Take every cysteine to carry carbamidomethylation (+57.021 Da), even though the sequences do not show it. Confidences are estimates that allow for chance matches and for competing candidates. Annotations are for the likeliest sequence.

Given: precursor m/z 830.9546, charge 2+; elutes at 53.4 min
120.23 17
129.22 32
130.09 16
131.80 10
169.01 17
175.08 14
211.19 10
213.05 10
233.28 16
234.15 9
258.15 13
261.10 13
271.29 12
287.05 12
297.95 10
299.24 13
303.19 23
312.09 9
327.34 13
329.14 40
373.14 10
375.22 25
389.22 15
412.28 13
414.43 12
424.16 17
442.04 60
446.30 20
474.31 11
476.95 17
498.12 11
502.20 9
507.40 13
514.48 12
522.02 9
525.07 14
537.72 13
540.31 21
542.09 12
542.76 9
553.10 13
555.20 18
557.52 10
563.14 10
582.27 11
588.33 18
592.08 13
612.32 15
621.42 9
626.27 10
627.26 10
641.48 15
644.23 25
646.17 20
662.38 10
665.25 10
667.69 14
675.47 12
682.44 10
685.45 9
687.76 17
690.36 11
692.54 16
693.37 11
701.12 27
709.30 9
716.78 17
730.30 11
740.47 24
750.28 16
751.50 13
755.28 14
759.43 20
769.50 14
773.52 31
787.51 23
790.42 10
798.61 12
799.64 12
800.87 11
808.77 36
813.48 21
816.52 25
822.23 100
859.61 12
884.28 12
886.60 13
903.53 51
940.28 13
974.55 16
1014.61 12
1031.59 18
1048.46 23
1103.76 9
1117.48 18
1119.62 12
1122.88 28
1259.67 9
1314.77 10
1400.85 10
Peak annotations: 129.22 [y1-H2O+]; 233.28 [a2+]; 261.10 [b2+]; 303.19 [y2+]; 375.22 [b3+]; 446.30 [b4+]; 612.32 [b6-H2O+]; 701.12 [y13++]; 740.47 [b7-H2O+]; 759.43 [y6+]; 816.52 [y7+]; 822.23 [p-H2O++]; 903.53 [y8+]; 1031.59 [y9+]; 1400.85 [y13+]
Matches: {"FINALAQSGIEVDRK": "99%"}
Formula: C73H121N21O23; Theoretical neutral mass: 1659.8944 Da; Precursor mass error: +0.1 ppm; Backbone bonds with an ion: 8 of 14; Organism: Methylorubrum extorquens; Precursor neutral mass: 1659.895 Da; Residues the ladder does not order: F1-I2, L5-A6, I10-D13, R14-K15

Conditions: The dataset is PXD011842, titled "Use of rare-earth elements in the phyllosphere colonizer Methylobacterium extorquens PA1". The biological material was derived from Methylorubrum extorquens PA1. Experimental condition: strain: PA1; material: bacterial cells. The protease used was trypsin. The peptide ions were fragmented by HCD; the mass spectrometer was Orbitrap Fusion. Fragment tolerance: 0.5 m/z.